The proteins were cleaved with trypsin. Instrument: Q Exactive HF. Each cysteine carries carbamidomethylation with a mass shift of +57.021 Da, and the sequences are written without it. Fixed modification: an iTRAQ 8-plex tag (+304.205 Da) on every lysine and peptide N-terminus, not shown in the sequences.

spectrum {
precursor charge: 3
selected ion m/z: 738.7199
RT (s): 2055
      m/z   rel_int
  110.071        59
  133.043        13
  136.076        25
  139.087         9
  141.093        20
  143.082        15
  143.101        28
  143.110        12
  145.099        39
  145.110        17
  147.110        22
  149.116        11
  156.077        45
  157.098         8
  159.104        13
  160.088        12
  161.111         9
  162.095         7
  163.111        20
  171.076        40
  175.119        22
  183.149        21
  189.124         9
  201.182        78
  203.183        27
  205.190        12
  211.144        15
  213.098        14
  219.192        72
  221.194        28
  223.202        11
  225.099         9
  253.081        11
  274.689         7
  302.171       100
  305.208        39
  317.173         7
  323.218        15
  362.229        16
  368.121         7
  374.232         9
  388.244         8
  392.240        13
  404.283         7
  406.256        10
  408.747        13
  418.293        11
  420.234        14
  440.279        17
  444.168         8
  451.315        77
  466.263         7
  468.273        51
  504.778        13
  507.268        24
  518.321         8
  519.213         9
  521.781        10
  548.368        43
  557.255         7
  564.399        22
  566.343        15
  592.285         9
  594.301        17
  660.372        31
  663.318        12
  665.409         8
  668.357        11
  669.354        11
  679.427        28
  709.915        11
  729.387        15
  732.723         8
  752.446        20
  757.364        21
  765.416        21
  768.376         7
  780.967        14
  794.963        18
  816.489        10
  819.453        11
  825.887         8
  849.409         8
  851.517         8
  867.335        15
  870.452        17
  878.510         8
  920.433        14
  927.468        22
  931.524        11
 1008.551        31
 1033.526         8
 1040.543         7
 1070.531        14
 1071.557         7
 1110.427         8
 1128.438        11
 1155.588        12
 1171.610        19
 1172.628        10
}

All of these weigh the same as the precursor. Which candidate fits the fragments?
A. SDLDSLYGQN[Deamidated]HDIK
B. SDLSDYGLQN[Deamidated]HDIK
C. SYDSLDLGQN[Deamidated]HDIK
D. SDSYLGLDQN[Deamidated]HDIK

Option D: SDSYLGLDQN[Deamidated]HDIK. Match counts for b and y ions: 12 for A, 12 for B, 14 for C and 18 for D.

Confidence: 98%
Peak labels: 451.315 = y1, 564.399 = y2, 679.427 = y3, 816.489 = y4, 408.747 = y4^2+, 931.524 = y5, 466.263 = y5^2+, 729.387 = y10^2+, 392.240 = b1, 507.268 = b2, 594.301 = b3, 757.364 = b4, 870.452 = b5, 927.468 = b6, 1040.543 = b7, 1155.588 = b8, 768.376 = b11^2+, 825.887 = b12^2+, 521.781 = y6-NH3^2+, 732.723 = prec-H2O^3+, 368.121 = int(N[Deamidated]HD), 110.071 = imm. H, 136.076 = imm. Y